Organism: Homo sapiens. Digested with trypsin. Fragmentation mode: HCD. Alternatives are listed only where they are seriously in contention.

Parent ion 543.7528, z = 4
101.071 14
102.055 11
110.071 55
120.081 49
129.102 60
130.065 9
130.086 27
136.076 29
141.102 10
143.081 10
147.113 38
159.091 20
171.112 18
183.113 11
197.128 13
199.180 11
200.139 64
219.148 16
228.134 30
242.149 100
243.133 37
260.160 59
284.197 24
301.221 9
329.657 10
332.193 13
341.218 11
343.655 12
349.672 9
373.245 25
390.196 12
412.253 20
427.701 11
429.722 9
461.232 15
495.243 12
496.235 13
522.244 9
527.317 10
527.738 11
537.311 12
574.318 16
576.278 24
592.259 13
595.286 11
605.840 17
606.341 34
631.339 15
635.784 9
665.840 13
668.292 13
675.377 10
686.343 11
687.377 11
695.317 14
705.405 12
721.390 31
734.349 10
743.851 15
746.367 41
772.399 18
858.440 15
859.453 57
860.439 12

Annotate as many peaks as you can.
147.113 [y1 +K], 332.193 [y3 +NA], 461.232 [y4 +E], 574.318 [y5 +L], 721.390 [y6 +F], 858.440 [y7 +H], 429.722 [y7^2], 495.243 [y8^2 +M], 595.286 [y10^2 +AE], 695.317 [y12^2 +AE], 743.851 [y13^2 +P], 496.235 [y13^3], 343.655 [b6^2], 427.701 [b8^2 +PA], 527.738 [b10^2 +EA], 592.259 [b11^2 +E], 129.102 [y1-H2O], 130.086 [y1-NH3], 200.139 [y2-H2O], 668.292 [b6-H2O], 102.055 [immonium E], 110.071 [immonium H], 120.081 [immonium F]

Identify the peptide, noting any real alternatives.
SHRGM[+15.9949]TPAEAEMHFLENAK
Match confidence: 99%